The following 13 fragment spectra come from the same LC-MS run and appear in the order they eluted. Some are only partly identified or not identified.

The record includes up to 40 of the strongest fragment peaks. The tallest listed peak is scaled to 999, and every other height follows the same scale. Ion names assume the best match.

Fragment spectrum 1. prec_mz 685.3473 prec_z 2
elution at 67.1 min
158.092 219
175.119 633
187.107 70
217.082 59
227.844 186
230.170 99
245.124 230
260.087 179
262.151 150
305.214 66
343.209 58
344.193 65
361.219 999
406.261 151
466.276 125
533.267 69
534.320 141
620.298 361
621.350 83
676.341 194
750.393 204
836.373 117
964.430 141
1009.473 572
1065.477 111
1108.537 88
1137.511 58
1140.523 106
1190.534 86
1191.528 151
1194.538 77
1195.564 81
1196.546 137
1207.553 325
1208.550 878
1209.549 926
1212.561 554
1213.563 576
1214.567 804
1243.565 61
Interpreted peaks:
m/z 158.092: y1-NH3+
m/z 175.119: y1+
m/z 187.107: VS internal
m/z 217.082: SE internal
m/z 245.124: y2-NH3+
m/z 260.087: SGD internal
m/z 262.151: y2+
m/z 305.214: whole tag
m/z 343.209: y3-H2O+
m/z 344.193: y3-NH3+
m/z 361.219: y3+
m/z 406.261: b1+
m/z 533.267: y5+
m/z 534.320: b2+
m/z 620.298: y6+
m/z 621.350: b3+
m/z 676.341: precursor-H2O++
m/z 750.393: b4+
m/z 836.373: y8+
m/z 964.430: y9+
m/z 1009.473: b7+
m/z 1108.537: b8+
m/z 1195.564: b9+
Candidate: [TMTpro]-TQSESGDVSR (99%)
Modifications: a TMTpro tag on the N-terminus
Bonds covered: 8 of 9
Measured neutral mass: 1368.680 Da

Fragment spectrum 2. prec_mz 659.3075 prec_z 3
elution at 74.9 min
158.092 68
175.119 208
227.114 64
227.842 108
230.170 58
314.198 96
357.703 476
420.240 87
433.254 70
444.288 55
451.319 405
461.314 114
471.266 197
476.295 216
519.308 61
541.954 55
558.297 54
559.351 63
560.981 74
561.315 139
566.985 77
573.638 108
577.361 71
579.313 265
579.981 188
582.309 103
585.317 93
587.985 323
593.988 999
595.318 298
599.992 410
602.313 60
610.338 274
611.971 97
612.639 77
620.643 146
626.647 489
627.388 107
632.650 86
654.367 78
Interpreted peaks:
m/z 158.092: y1-NH3+
m/z 175.119: y1+
m/z 314.198: b3-H3PO4++
m/z 357.703: y7++
m/z 461.314: b1+
m/z 471.266: y5+
m/z 610.338: y6-NH3+
m/z 626.647: precursor-H3PO4+++
m/z 627.388: b3-H3PO4+
Candidate: [TMTpro]-RPS[Phospho]PTS[Phospho]GDSRPAAGR (55%); or [TMTpro]-RPS[Phospho]PT[Phospho]SGDSRPAAGR (20%); or [TMTpro]-RPS[Phospho]PTSGDS[Phospho]RPAAGR (10%)
Measured neutral mass: 1974.901 Da

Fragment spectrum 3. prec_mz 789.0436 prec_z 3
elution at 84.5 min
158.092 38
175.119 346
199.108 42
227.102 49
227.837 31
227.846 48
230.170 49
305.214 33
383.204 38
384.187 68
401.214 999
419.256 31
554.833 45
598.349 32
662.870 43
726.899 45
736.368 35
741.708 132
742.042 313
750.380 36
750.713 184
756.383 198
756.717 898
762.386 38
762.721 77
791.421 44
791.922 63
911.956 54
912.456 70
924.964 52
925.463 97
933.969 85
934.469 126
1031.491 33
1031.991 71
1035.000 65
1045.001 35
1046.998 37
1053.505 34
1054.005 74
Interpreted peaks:
m/z 158.092: y1-NH3+
m/z 175.119: y1+
m/z 199.108: PE-CO internal
m/z 227.102: PE internal
m/z 305.214: whole tag
m/z 383.204: y3-H2O+
m/z 384.187: y3-NH3+
m/z 401.214: y3+
m/z 419.256: b1+
m/z 554.833: b4++
m/z 598.349: b5++
m/z 662.870: b6++
m/z 726.899: b7++
m/z 756.383: precursor-H3PO4+++
m/z 791.421: b8++
m/z 791.922: b8++ iso1
m/z 933.969: b11-H3PO4++
m/z 934.469: b11-H3PO4++ iso1
m/z 1031.491: b12++
m/z 1031.991: b12++ iso1
Candidate: [TMTpro]-NK[TMTpro]EQSEQETS[Phospho]DPER (55%); or [TMTpro]-NK[TMTpro]EQSEQET[Phospho]SDPER (40%)
Measured neutral mass: 2364.109 Da

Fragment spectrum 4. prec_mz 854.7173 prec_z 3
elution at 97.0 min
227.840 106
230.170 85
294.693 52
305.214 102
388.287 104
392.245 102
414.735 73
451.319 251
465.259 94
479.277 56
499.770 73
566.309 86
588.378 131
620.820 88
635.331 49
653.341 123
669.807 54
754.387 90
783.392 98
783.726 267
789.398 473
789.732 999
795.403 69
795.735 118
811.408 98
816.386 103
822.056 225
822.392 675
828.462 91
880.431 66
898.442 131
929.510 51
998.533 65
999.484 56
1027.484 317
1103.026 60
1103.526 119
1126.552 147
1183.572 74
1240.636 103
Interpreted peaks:
m/z 294.693: y2++
m/z 305.214: whole tag
m/z 392.245: b1+
m/z 414.735: y5-H3PO4++
m/z 451.319: y1+
m/z 465.259: y6-H3PO4++
m/z 479.277: b2+
m/z 566.309: b3+
m/z 588.378: y2+
m/z 635.331: b4-H2O+
m/z 653.341: b4+
m/z 669.807: y10-H3PO4++
m/z 754.387: b5+
m/z 811.408: b6+
m/z 822.056: precursor-H3PO4+++
m/z 828.462: y5-H3PO4+
m/z 880.431: b7-H2O+
m/z 898.442: b7+
m/z 929.510: y6-H3PO4+
m/z 999.484: a8+
m/z 1027.484: b8+
m/z 1126.552: b9+
m/z 1183.572: b10+
Candidate: [TMTpro]-SSSSTGSEVGGQS[Phospho]TGS[Phospho]NHK[TMTpro] (95%)
Modifications: a TMTpro tag on the N-terminus, phosphorylation on S13, phosphorylation on S16 and a TMTpro tag on K19
Bonds covered: 12 of 18
Measured neutral mass: 2561.130 Da

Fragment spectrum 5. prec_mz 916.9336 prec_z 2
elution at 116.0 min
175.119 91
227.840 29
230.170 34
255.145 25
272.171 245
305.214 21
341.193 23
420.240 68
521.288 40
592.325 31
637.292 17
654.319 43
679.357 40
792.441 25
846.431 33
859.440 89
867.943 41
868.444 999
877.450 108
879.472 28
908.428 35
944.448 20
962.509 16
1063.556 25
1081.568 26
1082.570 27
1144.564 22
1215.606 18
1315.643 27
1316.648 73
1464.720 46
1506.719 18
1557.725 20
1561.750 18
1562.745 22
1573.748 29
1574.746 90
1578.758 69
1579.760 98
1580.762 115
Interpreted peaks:
m/z 175.119: y1+
m/z 255.145: y2-NH3+
m/z 272.171: y2+
m/z 305.214: whole tag
m/z 341.193: y3-H3PO4+
m/z 420.240: b1+
m/z 521.288: b2+
m/z 592.325: b3+
m/z 654.319: y6-H3PO4+
m/z 679.357: b4+
m/z 792.441: b5+
m/z 867.943: precursor-H3PO4++
m/z 879.472: b6+
m/z 962.509: b7-H2O+
m/z 1063.556: b8-H2O+
m/z 1081.568: b8+
m/z 1082.570: b8+ iso1
m/z 1315.643: y13-H3PO4+
Candidate: [TMTpro]-DTASLSTTPSES[Phospho]PR (95%)
Modifications: a TMTpro tag on the N-terminus and phosphorylation on S12
Bonds covered: 9 of 13
Measured neutral mass: 1831.853 Da

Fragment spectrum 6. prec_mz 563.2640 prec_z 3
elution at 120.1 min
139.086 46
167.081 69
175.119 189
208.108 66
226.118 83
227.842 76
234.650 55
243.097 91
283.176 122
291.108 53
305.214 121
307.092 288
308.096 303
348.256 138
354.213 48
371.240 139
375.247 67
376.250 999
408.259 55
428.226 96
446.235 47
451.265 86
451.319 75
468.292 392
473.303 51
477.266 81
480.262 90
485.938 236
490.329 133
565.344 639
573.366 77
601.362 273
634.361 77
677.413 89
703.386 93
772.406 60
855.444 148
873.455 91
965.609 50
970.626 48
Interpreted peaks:
m/z 175.119: y1+
m/z 226.118: PQ internal
m/z 234.650: y4++
m/z 283.176: y5++
m/z 305.214: whole tag
m/z 348.256: a1+
m/z 354.213: y3-NH3+
m/z 371.240: y3+
m/z 376.250: b1+
m/z 451.265: y4-NH3+
m/z 468.292: y4+
m/z 473.303: b2+
m/z 565.344: y5+
m/z 573.366: a3+
m/z 601.362: b3+
m/z 634.361: y6-H3PO4+
Candidate: [TMTpro]-APQTS[Phospho]SS[Phospho]PPPVR (35%); or [TMTpro]-APQTSS[Phospho]S[Phospho]PPPVR (35%); or [TMTpro]-APQT[Phospho]SSS[Phospho]PPPVR (20%)
Measured neutral mass: 1686.770 Da

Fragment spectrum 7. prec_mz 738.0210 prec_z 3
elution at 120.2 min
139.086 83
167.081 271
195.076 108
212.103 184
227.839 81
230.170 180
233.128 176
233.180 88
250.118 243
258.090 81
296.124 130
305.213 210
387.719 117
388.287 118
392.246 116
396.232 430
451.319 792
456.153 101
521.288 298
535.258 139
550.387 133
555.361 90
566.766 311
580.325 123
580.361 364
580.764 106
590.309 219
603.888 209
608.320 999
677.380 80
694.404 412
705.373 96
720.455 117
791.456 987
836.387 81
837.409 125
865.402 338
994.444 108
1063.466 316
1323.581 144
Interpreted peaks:
m/z 305.213: whole tag
m/z 451.319: y1+
m/z 580.361: y2+
m/z 590.309: y8-H3PO4++
m/z 705.373: precursor-H3PO4+++
m/z 836.387: b4+
Candidate: [TMTpro]-QNEC[Carbamidomethyl]VS[Phospho]EISNSEK[TMTpro] (35%); or [TMTpro]-QNEC[Carbamidomethyl]VSEISNS[Phospho]EK[TMTpro] (20%); or [TMTpro]-QNEC[Carbamidomethyl]VSEIS[Phospho]NSEK[TMTpro] (15%)
Measured neutral mass: 2211.041 Da

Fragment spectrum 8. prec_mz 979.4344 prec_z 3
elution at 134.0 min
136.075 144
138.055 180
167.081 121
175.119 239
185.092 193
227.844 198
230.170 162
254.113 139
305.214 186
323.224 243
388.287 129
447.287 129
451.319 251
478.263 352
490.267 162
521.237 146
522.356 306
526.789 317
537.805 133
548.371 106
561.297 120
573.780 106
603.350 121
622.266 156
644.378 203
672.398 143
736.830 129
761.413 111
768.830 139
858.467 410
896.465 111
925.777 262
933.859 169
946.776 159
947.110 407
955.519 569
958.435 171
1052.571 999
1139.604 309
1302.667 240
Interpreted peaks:
m/z 136.075: immonium Y
m/z 167.081: PS-H2O internal
m/z 175.119: y1+
m/z 185.092: PS internal
m/z 305.214: whole tag
m/z 478.263: y9++
m/z 521.237: b6++
m/z 526.789: y10++
m/z 561.297: y5+
m/z 622.266: b8++
m/z 644.378: b3-H3PO4+
m/z 761.413: y7+
m/z 768.830: b11-H3PO4++
m/z 858.467: y8+
m/z 933.859: b13-H2O++
m/z 946.776: precursor-H3PO4+++
m/z 947.110: precursor-H3PO4+++ iso1
m/z 955.519: y9+
m/z 1052.571: y10+
m/z 1139.604: y11+
m/z 1302.667: y12+
Candidate: [TMTpro]-NRS[Phospho]PSDSDM[Oxidation]EDYSPPPSLSEVAR (90%); or [TMTpro]-NRSPS[Phospho]DSDM[Oxidation]EDYSPPPSLSEVAR (5%)
Modifications: a TMTpro tag on the N-terminus, phosphorylation on S3 and oxidation on M9
Bonds covered: 10 of 22
Measured neutral mass: 2935.281 Da

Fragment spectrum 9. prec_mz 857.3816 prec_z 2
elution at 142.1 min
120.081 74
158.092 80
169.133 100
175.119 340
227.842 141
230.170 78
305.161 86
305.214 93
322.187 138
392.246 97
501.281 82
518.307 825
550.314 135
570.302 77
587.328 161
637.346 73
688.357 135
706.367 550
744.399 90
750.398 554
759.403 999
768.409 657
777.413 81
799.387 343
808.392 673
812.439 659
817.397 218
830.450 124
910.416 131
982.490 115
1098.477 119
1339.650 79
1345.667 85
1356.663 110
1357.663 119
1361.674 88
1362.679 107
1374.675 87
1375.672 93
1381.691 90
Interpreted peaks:
m/z 120.081: immonium F
m/z 158.092: y1-NH3+
m/z 175.119: y1+
m/z 305.161: y2-NH3+
m/z 305.214: whole tag
m/z 322.187: y2+
m/z 392.246: b1+
m/z 501.281: y4-NH3+
m/z 518.307: y4+
m/z 550.314: b3+
m/z 587.328: y5-H3PO4+
m/z 637.346: b4+
m/z 706.367: b5-H3PO4+
m/z 808.392: precursor-H3PO4++
m/z 812.439: y7-H3PO4+
m/z 910.416: y7+
m/z 1098.477: b8-H3PO4+
Candidate: [TMTpro]-SGTSS[Phospho]PQS[Phospho]PVFR (99%)
Modifications: a TMTpro tag on the N-terminus, phosphorylation on S5 and phosphorylation on S8
Bonds covered: 7 of 11
Measured neutral mass: 1712.749 Da

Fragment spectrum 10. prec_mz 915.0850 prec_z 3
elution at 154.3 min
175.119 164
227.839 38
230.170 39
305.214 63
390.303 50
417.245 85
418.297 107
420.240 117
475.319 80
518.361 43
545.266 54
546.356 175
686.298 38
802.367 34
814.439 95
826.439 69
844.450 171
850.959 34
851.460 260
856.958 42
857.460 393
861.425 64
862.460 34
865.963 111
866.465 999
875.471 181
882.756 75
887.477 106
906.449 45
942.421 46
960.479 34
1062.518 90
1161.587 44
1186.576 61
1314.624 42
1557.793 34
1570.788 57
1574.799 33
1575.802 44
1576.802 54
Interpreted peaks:
m/z 175.119: y1+
m/z 305.214: whole tag
m/z 420.240: b1+
m/z 545.266: y5+
m/z 686.298: b10-H3PO4++
m/z 802.367: y7+
m/z 1062.518: y9+
m/z 1161.587: y10+
Candidate: [TMTpro]-DPGM[Oxidation]SQS[Phospho]HNDLVFLEQPEGSR (50%); or [TMTpro]-DPGM[Oxidation]S[Phospho]QSHNDLVFLEQPEGSR (40%)
Measured neutral mass: 2742.233 Da

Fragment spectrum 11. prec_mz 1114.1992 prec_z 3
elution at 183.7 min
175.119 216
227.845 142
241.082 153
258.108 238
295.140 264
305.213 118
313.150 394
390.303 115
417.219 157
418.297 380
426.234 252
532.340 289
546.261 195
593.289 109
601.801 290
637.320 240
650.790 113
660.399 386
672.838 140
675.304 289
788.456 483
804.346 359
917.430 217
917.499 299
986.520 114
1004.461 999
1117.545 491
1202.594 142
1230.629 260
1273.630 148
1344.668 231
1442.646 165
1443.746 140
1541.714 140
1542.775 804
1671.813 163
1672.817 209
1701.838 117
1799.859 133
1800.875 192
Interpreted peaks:
m/z 175.119: y1+
m/z 258.108: QE internal
m/z 295.140: PSQ-H2O internal
m/z 305.213: whole tag
m/z 313.150: PSQ internal
m/z 390.303: a1+
m/z 417.219: y3+
m/z 418.297: b1+
m/z 426.234: PSQL internal
m/z 532.340: b2+
m/z 546.261: y4+
m/z 660.399: b3+
m/z 675.304: y5+
m/z 788.456: b4+
m/z 804.346: y6+
m/z 917.430: y7+
m/z 917.499: b5+
m/z 986.520: b6-H3PO4+
m/z 1004.461: y8+
m/z 1117.545: y9+
m/z 1202.594: b8-H3PO4+
m/z 1230.629: y10+
m/z 1273.630: b9-H3PO4+
m/z 1344.668: b10-H3PO4+
m/z 1442.646: b10+
m/z 1443.746: b11-H3PO4+
m/z 1541.714: b11+
m/z 1542.775: y13+
m/z 1671.813: y14+
m/z 1672.817: y14+ iso1
m/z 1799.859: y15+
m/z 1800.875: y15+ iso1
Candidate: [TMTpro]-INQQES[Phospho]TDAAVQEPSQLISLEEENQR (80%); or [TMTpro]-INQQEST[Phospho]DAAVQEPSQLISLEEENQR (15%)
Measured neutral mass: 3339.576 Da

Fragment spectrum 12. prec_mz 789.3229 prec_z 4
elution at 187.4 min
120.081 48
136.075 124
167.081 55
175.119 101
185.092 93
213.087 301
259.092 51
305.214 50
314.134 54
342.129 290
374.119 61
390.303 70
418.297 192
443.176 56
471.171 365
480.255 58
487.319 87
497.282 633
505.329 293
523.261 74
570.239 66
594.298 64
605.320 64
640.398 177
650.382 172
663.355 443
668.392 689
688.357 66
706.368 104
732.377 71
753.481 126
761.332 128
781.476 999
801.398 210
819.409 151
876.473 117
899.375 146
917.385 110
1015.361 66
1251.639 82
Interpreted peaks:
m/z 120.081: immonium F
m/z 136.075: immonium Y
m/z 175.119: y1+
m/z 305.214: whole tag
m/z 523.261: y4+
m/z 605.320: b3+
m/z 688.357: b4-H2O+
m/z 706.368: b4+
m/z 876.473: b6+
Candidate: [TMTpro]-GQDTVAIEGFTDEEDT[Phospho]ES[Phospho]GGEGQYR (35%); or [TMTpro]-GQDTVAIEGFT[Phospho]DEEDTES[Phospho]GGEGQYR (15%)
Measured neutral mass: 3153.262 Da

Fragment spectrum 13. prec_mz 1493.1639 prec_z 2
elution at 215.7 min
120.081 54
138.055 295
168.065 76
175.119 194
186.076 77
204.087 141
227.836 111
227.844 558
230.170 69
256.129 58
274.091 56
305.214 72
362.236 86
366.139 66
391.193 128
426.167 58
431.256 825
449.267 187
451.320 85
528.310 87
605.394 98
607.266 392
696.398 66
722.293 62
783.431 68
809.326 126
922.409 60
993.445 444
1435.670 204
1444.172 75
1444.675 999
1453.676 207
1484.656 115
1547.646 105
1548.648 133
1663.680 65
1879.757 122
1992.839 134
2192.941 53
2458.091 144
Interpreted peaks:
m/z 120.081: immonium F
m/z 175.119: y1+
m/z 256.129: PAS internal
m/z 305.214: whole tag
m/z 362.236: b1+
m/z 391.193: y3+
m/z 426.167: FYD internal
m/z 431.256: b2-H3PO4+
m/z 528.310: b3-H3PO4+
m/z 607.266: y5+
m/z 696.398: b5-H3PO4+
m/z 722.293: y6+
m/z 783.431: b6-H3PO4+
m/z 809.326: y7+
m/z 922.409: y8+
m/z 993.445: y9+
m/z 1444.172: precursor-H3PO4++
m/z 1484.656: precursor-NH3++
m/z 1547.646: y13+
m/z 1548.648: y13+ iso1
Candidate: [TMTpro]-GS[Phospho]PPASILSEDEFYDALSDSESER (95%)
Modifications: a TMTpro tag on the N-terminus and phosphorylation on S2
Bonds covered: 9 of 23
Measured neutral mass: 2984.313 Da

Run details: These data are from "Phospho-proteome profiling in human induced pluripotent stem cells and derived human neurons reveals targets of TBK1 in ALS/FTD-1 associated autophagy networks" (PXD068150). The sample was taken from Homo sapiens. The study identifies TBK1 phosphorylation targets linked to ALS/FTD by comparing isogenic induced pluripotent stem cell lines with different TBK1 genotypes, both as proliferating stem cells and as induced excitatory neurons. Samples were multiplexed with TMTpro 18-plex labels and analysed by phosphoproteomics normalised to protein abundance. Conditions of this sample: method: TMTpro 18-plex, Orbitrap HCD MS2. Enzymatic digestion was performed using trypsin. Fragmentation | HCD.